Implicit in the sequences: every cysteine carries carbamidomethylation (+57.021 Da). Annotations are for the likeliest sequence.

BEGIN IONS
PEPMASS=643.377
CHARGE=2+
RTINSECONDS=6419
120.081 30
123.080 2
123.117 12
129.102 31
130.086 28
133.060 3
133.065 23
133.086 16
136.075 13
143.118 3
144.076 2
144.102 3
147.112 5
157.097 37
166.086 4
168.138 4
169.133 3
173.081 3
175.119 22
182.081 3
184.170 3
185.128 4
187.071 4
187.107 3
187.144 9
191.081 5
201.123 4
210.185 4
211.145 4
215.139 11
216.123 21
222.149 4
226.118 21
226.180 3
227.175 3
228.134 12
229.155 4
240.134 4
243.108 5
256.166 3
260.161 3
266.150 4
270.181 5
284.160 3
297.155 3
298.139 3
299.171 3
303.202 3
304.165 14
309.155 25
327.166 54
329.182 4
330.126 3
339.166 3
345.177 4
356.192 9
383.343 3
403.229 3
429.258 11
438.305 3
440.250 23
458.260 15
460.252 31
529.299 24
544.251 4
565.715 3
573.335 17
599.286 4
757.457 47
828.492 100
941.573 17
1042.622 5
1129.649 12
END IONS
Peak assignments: {"a(1)": 129.102, "b(1)": 157.097, "y(1)": 175.119, "int IA": 185.128, "int TI-CO": 187.144, "int TI": 215.139, "b(2)-H2O": 226.118, "int ALA": 256.166, "int LGV": 270.181, "y(2)": 304.165, "b(3)-H2O": 327.166, "b(3)": 345.177, "y(3)": 403.229, "b(4)-H2O": 440.250, "b(4)": 458.260, "y(4)": 460.252, "b(5)": 529.299, "y(5)": 573.335, "y(7)": 757.457, "y(8)": 828.492, "y(9)": 941.573, "y(10)": 1042.622, "y(11)": 1129.649}
Top candidate: (+43.01)-LSTIALALGVER
Match confidence: fairly high
Alternative assignments: n/a
Molecular formula: C56H100N16O18 | Share of listed intensity explained: 60% | Bonds covered: 10 of 11 | Precursor neutral mass: 1284.739 Da

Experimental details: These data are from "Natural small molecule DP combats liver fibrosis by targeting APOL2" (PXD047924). Organism of origin: Homo sapiens. Sample conditions: strain: LX-2; material: hepatic stellate cells (live-cell labeling); comparison: 10 µM DP-PT probe versus no-probe control. Enzyme: trypsin. Instrument = Q Exactive; fragmentation = HCD.